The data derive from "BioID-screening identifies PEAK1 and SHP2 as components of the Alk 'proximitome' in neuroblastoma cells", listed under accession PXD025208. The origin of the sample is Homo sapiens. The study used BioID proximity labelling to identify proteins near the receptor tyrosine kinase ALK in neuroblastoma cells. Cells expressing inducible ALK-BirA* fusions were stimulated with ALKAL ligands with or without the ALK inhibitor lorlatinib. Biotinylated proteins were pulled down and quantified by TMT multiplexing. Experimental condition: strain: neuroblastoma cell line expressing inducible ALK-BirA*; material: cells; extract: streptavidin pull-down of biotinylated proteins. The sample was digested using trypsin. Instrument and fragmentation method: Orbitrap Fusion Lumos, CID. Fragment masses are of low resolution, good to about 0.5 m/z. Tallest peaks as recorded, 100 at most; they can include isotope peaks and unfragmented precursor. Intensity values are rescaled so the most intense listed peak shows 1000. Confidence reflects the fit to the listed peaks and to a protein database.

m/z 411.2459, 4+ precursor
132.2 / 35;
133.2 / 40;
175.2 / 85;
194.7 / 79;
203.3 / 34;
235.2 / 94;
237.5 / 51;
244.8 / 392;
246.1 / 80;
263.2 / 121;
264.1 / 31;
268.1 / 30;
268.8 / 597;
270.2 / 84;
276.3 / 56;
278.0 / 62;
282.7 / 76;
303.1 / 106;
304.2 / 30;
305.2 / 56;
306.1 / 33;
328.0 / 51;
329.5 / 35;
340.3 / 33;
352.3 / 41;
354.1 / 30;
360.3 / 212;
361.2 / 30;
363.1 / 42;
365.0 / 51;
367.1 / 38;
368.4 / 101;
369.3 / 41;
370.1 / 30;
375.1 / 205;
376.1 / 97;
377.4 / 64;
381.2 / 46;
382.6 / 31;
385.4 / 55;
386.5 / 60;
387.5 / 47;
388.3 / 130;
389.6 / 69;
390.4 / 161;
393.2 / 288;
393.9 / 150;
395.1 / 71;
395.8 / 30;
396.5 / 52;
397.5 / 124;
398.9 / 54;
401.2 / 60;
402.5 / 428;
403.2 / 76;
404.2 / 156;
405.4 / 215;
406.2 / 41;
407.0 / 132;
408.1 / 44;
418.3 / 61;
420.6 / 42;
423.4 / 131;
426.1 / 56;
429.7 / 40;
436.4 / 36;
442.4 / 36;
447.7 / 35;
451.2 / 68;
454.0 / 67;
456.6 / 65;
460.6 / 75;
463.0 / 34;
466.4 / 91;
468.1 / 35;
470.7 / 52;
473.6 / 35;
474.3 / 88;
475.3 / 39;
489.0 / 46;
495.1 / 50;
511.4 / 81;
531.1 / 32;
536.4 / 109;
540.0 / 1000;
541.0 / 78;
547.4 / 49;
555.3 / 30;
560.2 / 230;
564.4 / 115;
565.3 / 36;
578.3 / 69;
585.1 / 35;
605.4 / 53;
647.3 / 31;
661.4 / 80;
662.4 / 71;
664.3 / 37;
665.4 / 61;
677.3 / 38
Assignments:
175.2,y1
246.1,y2
303.1,y5^3
375.1,y3
390.4,b5^3
404.2,y8^3
405.4,a1
407.0,precursor-H2O^4
474.3,y4
475.3,y4 13C
511.4,y6^2
536.4,a2
540.0,y7^2
564.4,b2
565.3,b2 13C
What it could be:
1. K(tmtpro)MGDK(tmtpro)VEAR: 90%
Modified residues: a TMTpro tag on K1 and a TMTpro tag on K5; Formula: C58[13C]14H126N16[15N]4O20S; Intensity explained: 28%; Bonds covered: 8 of 8; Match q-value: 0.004; Observed mass: 1640.954 Da